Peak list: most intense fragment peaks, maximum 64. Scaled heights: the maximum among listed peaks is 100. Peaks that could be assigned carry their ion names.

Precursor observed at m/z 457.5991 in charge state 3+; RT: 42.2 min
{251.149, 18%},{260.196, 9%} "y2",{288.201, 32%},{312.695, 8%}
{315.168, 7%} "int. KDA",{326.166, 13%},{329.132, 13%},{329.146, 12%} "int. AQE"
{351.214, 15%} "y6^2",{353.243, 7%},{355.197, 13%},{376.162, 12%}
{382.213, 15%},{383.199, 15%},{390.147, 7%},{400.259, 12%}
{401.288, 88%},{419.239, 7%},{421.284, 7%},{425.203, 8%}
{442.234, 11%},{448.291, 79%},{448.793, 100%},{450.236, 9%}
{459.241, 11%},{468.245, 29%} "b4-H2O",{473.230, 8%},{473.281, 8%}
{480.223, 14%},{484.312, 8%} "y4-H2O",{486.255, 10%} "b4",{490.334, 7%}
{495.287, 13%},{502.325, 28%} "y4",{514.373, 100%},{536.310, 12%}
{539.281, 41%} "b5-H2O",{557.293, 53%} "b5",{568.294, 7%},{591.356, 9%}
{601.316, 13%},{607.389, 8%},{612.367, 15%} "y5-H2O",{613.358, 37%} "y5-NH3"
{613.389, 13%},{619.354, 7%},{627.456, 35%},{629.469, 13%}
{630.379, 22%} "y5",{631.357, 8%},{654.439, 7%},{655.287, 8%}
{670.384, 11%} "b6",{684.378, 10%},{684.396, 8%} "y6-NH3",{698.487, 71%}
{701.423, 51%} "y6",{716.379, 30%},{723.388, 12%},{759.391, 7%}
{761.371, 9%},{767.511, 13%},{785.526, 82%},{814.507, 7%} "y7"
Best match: EIKDAIAQEILK
Confidence: firm
Mods: none | Chemical formula: C61H107N15O20 | Calculated monoisotopic mass: 1369.7817 Da | Precursor error: -4.5 ppm | Intensity explained: 27% | Bonds covered: 6 of 11 | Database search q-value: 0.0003
Likely co-fragmented peptide: QSALLIIR, charge 2, m/z 457.29; its peaks: 288.201 y2, 401.288 y3, 514.373 y4, 627.456 y5, 785.526 y7

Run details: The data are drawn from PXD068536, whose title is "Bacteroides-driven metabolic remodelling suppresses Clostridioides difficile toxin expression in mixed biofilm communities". Sample organism: Phocaeicola dorei CL02T00C15. The study asks how Bacteroides species change Clostridioides difficile toxin expression in mixed biofilms. Proteomics compares Phocaeicola (Bacteroides) dorei biofilms grown alone with biofilms co-cultured with C. difficile, three biological replicates each. Sample details: strain: CL02T00C15; medium: SAB+ broth. The enzyme used for digestion was trypsin. MS used: timsTOF Pro.